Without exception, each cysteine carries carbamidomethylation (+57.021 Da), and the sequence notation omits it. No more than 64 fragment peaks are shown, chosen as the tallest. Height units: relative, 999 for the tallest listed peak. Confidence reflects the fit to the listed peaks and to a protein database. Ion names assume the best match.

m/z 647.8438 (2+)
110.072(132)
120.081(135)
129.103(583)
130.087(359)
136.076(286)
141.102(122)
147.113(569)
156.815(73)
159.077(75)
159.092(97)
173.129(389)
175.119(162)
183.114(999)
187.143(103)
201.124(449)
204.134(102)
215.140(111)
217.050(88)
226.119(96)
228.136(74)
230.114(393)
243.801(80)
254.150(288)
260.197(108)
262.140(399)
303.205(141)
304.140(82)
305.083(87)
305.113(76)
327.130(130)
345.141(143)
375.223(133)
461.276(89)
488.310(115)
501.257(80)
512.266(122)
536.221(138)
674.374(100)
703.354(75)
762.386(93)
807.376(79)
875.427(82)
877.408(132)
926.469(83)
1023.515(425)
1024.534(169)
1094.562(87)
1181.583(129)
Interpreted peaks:
* 110.072 = imm(H)
* 129.103 = y1-H2O
* 130.087 = y1-NH3
* 147.113 = y1
* 159.077 = int SA
* 159.092 = imm(W)
* 173.129 = a2
* 183.114 = b2-H2O
* 201.124 = b2
* 254.150 = b3-H2O
* 262.140 = y2
* 375.223 = y3
* 488.310 = y4
* 512.266 = y8++
* 536.221 = int PS[Formyl]HW
* 674.374 = y5
* 807.376 = b7
* 926.469 = y7
* 1023.515 = y8
* 1094.562 = y9
* 1181.583 = y10
Best match: LSAPS[Formyl]HWLLDK
Reliability: 85%
Runners-up: none of these - 15%
Modified residues: formylation on S5 | Molecular formula: C60H91N15O17 | Precursor mass error: +1.0 ppm | Bond coverage: 9 of 10 | Protein match: 40S ribosomal protein S4 (SMACR_05267, A0A8S9A292) | Protein's organism: Sordaria macrospora | Neutral mass: 1293.673 Da

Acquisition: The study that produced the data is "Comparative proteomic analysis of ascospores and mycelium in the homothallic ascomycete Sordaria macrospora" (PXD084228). Species of origin: Sordaria macrospora. The sample: genotype: wild type; medium: SWG medium. Proteins were cut into peptides with trypsin. Fragment spectra were generated by HCD and measured on Q Exactive HF.